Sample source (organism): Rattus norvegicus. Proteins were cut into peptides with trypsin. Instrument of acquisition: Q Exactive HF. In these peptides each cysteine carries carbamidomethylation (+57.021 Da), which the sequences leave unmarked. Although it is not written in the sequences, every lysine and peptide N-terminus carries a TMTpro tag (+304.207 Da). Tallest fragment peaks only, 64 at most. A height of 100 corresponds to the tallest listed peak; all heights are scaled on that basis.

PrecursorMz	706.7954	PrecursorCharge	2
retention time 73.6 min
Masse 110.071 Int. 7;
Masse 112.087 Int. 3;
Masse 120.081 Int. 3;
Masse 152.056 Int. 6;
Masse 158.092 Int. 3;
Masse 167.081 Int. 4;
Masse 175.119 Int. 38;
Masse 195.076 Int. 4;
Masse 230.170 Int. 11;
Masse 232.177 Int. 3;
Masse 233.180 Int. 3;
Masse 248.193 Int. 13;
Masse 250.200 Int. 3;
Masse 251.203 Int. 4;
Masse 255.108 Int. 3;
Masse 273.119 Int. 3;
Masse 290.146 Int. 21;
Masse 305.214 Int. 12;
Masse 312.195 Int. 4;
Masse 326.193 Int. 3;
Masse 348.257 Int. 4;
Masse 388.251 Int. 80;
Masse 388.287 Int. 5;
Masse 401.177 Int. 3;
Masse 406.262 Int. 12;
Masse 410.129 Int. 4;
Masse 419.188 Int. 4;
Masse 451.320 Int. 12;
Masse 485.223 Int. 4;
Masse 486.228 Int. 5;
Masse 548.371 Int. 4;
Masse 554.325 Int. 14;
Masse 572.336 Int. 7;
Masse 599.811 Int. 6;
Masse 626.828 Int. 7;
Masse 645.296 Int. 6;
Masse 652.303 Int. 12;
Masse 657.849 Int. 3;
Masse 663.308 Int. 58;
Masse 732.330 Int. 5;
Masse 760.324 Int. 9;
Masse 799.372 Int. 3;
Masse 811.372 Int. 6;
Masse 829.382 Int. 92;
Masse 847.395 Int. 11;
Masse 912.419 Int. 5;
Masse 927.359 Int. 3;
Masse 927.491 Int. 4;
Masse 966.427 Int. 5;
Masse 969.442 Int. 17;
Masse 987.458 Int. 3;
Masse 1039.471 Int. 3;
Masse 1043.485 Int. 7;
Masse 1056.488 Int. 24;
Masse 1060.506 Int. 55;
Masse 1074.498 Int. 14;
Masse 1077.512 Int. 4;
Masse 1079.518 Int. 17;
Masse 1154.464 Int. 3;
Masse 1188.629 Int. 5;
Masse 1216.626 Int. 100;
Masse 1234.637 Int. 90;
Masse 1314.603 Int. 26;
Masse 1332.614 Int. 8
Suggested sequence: T[Phospho]PS[Phospho]PFEDR [0.99]
Mods: phosphorylation on T1 and phosphorylation on S3 | Molecular formula: C49[13C]7H88N12[15N]2O24P2 | Monoisotopic mass: 1411.5747 Da | Precursor error: +1.1 ppm | Matched intensity: 29% | Backbone bonds with an ion: 5 of 7 | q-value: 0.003 | Observed mass: 1411.576 Da
Matched peaks:
112.087 → immonium R-NH3
120.081 → immonium F
158.092 → y1-NH3
175.119 → y1
273.119 → y2-NH3
290.146 → y2
305.214 → whole tag
401.177 → y3-H2O
419.188 → y3
486.228 → b1
645.296 → y5-H2O
652.303 → b3-H3PO4
663.308 → y5
732.330 → y6-H3PO4
829.382 → y7-H3PO4
927.359 → y7